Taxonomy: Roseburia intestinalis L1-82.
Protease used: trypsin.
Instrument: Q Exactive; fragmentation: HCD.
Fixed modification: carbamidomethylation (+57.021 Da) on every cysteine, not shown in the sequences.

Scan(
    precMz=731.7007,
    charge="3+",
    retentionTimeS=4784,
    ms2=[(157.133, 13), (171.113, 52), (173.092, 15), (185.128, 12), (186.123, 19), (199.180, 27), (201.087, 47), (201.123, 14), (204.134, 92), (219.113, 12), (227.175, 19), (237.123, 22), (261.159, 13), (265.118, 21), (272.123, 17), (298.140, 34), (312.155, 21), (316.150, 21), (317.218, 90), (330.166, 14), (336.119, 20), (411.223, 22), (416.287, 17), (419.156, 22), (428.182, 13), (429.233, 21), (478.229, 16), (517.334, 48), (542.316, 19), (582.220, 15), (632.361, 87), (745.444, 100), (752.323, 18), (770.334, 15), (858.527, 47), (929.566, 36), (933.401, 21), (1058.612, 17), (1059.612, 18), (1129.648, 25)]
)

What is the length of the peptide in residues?
Peptide length = 20 residues.

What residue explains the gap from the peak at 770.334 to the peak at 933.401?
Observed 163.067, residue mass 163.063, matched to tyrosine (Y).

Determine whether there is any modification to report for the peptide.
Nope.

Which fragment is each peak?
ion	m/z
y2 +GK	204.134
y3 +L	317.218
y4 +V	416.287
y5 +T	517.334
y6 +D	632.361
y7 +L	745.444
y8 +L	858.527
y9 +A	929.566
y10 +E	1058.612
y11 +A	1129.648
b2 +AV	171.113
b7	770.334
b8 +Y	933.401
y2-H2O	186.123
b7-H2O	752.323
int. AL-CO	157.133
int. AE-CO	173.092
int. AL	185.128
int. LL-CO	199.180
int. AE	201.087
int. TV	201.123
int. LL	227.175
int. YT-CO	237.123
int. YT	265.118
int. VDG	272.123
int. DTV-H2O	298.140
int. LDT-H2O	312.155
int. DTV	316.150
int. LDT	330.166
int. DGY	336.119
int. YTY	428.182
int. LDTV	429.233
y10 isotope	1059.612

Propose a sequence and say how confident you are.
- AVDGYTYYMAEALLDTVLGK (prob. 0.99)

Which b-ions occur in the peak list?
b2, b7 and b8.

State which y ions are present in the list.
y2, y3, y4, y5, y6, y7, y8, y9, y10 and y11.

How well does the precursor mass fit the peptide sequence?
Calculation gives m/z 731.6977, hence an error of +4.2 ppm.

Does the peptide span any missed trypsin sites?
Missed cleavages: none.